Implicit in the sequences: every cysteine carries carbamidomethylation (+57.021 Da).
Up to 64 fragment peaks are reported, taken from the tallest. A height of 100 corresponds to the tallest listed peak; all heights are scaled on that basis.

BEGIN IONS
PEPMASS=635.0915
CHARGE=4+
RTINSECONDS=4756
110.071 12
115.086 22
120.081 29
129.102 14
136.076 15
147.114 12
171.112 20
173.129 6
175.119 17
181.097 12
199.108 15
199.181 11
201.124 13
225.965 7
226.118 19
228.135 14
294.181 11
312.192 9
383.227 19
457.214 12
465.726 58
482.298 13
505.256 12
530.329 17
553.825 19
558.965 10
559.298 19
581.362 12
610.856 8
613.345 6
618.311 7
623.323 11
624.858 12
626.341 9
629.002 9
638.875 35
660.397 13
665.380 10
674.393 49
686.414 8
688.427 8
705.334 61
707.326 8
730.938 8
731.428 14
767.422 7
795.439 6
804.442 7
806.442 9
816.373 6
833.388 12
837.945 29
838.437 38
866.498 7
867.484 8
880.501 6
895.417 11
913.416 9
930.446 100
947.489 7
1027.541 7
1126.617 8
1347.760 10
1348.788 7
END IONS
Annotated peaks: 175.119 [y1]; 505.256 [y4]; 705.334 [y6]; 833.388 [y7]; 930.446 [y8]; 465.726 [y8++]; 199.108 [b2]; 312.192 [b3]; 383.227 [b4]; 482.298 [b5]; 581.362 [b6]; 553.825 [b11++]; 638.875 [b13++]; 674.393 [b14++]; 730.938 [b15++]; 816.373 [y7-NH3]; 913.416 [y8-NH3]; 457.214 [y8-NH3++]; 181.097 [b2-H2O]; 294.181 [b3-H2O]; 665.380 [b14-H2O++]; 795.439 [b16-H2O++]; 171.112 [a2]; 226.118 [int PQ]; 110.071 [H immonium]; 120.081 [F immonium]
Hits:
1. PTLAVVGFIHALGAIM[Oxidation]PQAEMQAR (0.99)
Explained intensity: 57%; Backbone bonds with an ion: 14 of 23; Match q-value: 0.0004

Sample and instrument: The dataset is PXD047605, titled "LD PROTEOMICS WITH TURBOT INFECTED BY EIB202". The sample derives from Scophthalmus maximus. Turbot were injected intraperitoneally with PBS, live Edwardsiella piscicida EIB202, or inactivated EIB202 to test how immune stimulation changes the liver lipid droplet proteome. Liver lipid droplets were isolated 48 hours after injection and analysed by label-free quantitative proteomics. Sample details: material: liver lipid droplets; time: 48 hours post-injection; treatment: PBS injection (control). The protein sample was treated with trypsin for digestion. Measured on Q Exactive HF (HCD).